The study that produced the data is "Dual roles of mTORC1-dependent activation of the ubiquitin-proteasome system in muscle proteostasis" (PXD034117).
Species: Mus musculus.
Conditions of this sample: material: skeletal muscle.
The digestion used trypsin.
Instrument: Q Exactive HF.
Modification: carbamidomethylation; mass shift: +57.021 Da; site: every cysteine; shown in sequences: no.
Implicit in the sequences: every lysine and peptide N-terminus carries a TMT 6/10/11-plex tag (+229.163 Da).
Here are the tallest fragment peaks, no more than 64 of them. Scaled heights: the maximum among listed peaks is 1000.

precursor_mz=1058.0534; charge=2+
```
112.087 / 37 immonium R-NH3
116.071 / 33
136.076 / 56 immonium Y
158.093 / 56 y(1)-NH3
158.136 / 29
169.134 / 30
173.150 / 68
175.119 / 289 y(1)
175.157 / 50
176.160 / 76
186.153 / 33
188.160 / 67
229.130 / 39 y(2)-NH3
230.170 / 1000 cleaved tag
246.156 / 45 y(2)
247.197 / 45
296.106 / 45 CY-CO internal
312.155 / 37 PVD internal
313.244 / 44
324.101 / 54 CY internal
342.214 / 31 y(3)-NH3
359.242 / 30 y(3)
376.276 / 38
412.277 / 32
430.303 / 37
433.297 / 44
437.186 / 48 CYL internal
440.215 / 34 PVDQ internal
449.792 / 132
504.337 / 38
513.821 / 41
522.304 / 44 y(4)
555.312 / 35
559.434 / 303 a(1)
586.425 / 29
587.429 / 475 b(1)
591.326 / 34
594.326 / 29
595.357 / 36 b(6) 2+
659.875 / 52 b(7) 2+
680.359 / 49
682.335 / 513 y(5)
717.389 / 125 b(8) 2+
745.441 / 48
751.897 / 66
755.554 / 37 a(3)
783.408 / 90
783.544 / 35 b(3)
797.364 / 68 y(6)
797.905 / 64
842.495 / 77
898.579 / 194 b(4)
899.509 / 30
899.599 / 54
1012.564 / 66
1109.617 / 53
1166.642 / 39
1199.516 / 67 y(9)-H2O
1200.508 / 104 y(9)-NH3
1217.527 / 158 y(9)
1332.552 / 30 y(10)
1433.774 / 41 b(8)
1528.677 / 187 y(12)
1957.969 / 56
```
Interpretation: KPVDQYEDCYLAR (prob. 99%)
Modified residues: only the fixed ones
Chemical formula: C88[13C]8H149N21[15N]2O28S
Matched intensity: 72%
Source protein: Serotransferrin (Tf, Q921I1)
Protein's organism: Mus musculus
Precursor neutral mass: 2114.092 Da
Residues whose order the peaks leave open: P2-V3, Q5-Y6